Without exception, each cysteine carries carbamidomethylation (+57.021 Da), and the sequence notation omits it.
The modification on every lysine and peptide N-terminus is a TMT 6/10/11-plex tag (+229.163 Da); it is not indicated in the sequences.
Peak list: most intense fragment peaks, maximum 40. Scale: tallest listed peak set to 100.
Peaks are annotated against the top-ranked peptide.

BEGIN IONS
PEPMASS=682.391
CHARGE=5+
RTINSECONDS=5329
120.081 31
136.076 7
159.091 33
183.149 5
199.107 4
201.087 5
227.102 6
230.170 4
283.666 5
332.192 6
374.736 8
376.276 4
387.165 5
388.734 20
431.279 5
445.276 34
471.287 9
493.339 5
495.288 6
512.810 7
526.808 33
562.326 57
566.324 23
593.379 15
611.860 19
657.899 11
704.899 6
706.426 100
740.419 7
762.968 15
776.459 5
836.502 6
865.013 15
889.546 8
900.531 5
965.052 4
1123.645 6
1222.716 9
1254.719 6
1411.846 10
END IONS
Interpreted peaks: 376.276: y1 | 493.339: y6 2+ | 593.379: y8 2+ | 657.899: y9 2+ | 1411.846: y10 | 706.426: y10 2+ | 471.287: y10 3+ | 762.968: y11 2+ | 836.502: y12 2+ | 865.013: y13 2+ | 900.531: y14 2+ | 965.052: y15 2+ | 495.288: b3 | 566.324: b4 | 283.666: b4 2+ | 332.192: b5 2+ | 776.459: b6 | 388.734: b6 2+ | 889.546: b7 | 445.276: b7 2+ | 526.808: b8 2+ | 1123.645: b9 | 562.326: b9 2+ | 1222.716: b10 | 611.860: b10 2+ | 704.899: b11 2+ | 740.419: b12 2+ | 199.107: int PE-CO | 201.087: int AE | 227.102: int PE | 387.165: int WAE | 120.081: immonium F | 136.076: immonium Y | 159.091: immonium W | 230.170: cleaved tag
Possible identities:
#1 GHAAPILYAVWAEAGFLPEAELLNLRK	0.99
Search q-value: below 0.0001
Precursor neutral mass: 3406.919 Da

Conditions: The biological source of the sample is Mus musculus. Sample details: strain: C57BL/6N; sex: male and female mixed in TMT set. The peptides result from digestion with trypsin. MS2 spectra: HCD, acquired on Orbitrap Exploris 240.